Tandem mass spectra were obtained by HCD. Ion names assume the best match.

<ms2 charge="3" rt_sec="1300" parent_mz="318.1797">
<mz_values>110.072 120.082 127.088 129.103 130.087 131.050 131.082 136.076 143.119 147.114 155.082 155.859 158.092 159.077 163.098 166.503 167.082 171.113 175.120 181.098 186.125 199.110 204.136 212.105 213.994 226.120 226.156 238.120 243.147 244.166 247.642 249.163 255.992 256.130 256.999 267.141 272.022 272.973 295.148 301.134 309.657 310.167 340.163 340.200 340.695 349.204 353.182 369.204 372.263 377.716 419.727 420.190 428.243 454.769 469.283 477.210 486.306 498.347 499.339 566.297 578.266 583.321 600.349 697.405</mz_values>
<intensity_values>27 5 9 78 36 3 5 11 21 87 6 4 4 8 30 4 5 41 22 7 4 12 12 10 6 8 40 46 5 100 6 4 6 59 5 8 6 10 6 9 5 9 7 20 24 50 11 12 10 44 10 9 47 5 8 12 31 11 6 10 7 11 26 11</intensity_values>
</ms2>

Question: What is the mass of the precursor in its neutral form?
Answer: First m/z − 1.00728, then × 3: 951.517 Da.

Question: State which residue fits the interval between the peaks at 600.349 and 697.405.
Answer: The difference is 97.056, which corresponds to proline (P), residue mass 97.053.

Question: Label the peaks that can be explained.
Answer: 147.114 y1 | 244.166 y2 | 372.263 y3 | 486.306 y4 | 600.349 y5 | 697.405 y6 | 349.204 y6++ | 377.716 y7++ | 428.243 y8++ | 199.110 b2 | 256.130 b3 | 353.182 b4 | 129.103 y1-H2O | 130.087 y1-NH3 | 226.156 y2-H2O | 469.283 y4-NH3 | 583.321 y5-NH3 | 340.695 y6-NH3++ | 369.204 y7-NH3++ | 419.727 y8-NH3++ | 181.098 b2-H2O | 238.120 b3-H2O | 171.113 a2 | 127.088 GP-CO internal | 131.082 TG-CO internal | 155.082 GP internal | 159.077 TG internal | 212.105 PN internal | 243.147 NK internal | 340.200 NKP internal

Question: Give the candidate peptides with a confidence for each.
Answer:
1. PTGPNNKPK, secure